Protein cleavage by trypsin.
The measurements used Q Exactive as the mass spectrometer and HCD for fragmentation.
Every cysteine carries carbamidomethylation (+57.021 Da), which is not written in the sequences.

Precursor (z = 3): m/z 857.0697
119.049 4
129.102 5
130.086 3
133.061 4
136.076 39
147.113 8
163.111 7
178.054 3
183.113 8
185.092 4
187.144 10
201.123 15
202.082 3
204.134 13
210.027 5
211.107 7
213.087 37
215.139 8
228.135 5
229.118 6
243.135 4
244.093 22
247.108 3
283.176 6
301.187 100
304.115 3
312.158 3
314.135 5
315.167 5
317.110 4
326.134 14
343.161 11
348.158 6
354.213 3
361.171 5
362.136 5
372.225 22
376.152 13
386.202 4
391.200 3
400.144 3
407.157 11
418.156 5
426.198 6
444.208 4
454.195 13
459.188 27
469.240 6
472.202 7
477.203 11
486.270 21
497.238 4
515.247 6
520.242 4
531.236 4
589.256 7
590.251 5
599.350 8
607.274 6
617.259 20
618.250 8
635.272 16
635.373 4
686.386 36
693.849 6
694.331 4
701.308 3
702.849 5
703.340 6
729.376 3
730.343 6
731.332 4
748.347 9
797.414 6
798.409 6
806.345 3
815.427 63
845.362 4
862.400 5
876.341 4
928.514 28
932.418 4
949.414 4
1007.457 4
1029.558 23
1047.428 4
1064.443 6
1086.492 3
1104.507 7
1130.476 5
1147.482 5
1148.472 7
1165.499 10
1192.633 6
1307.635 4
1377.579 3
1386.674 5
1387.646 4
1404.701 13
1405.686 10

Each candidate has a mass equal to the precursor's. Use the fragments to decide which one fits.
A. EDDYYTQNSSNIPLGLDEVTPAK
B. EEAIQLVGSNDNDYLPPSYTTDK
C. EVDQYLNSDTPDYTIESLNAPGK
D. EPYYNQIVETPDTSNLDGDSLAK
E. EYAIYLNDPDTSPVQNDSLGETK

C fits best.

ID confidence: 0.99
Identified fragments:
m/z 129.102: y1-18
m/z 130.086: y1-17
m/z 136.076: imm(Y)
m/z 147.113: y1
m/z 185.092: int(PD-28)
m/z 187.144: int(TI-28)
m/z 201.123: a2
m/z 202.082: int(NS)
m/z 204.134: y2
m/z 211.107: b2-18
m/z 213.087: int(PD)
m/z 215.139: int(TI)
m/z 228.135: int(LN)
m/z 229.118: b2
m/z 243.135: int(IE)
m/z 244.093: int(DQ)
m/z 283.176: y3-18
m/z 301.187: y3
m/z 304.115: int(SDT)
m/z 314.135: int(DTP)
m/z 315.167: int(LNS)
m/z 317.110: int(NSD)
m/z 326.134: b3-18
m/z 343.161: int(VDQ)
m/z 354.213: y4-18
m/z 372.225: y4
m/z 376.152: int(PDY)
m/z 386.202: int(SLNA)
m/z 391.200: int(YLN)
m/z 407.157: int(DQY)
m/z 418.156: int(NSDT)
m/z 444.208: a4
m/z 454.195: b4-18
m/z 469.240: y5-17
m/z 472.202: b4
m/z 486.270: y5
m/z 520.242: int(DQYL)
m/z 599.350: y6
m/z 607.274: a5
m/z 617.259: b5-18
m/z 618.250: b5-17
m/z 635.272: b5
m/z 686.386: y7
m/z 693.849: y13-18^2
m/z 694.331: y13-17^2
m/z 702.849: y13^2
m/z 730.343: b6-18
m/z 731.332: b6-17
m/z 748.347: b6
m/z 797.414: y8-18
m/z 798.409: y8-17
m/z 815.427: y8
m/z 845.362: b7-17
m/z 862.400: b7
m/z 928.514: y9
m/z 932.418: b8-17
m/z 949.414: b8
m/z 1029.558: y10
m/z 1047.428: b9-17
m/z 1064.443: b9
m/z 1104.507: y20-18^2
m/z 1147.482: b10-18
m/z 1148.472: b10-17
m/z 1165.499: b10
m/z 1192.633: y11
m/z 1307.635: y12
m/z 1377.579: b12
m/z 1386.674: y13-18
m/z 1404.701: y13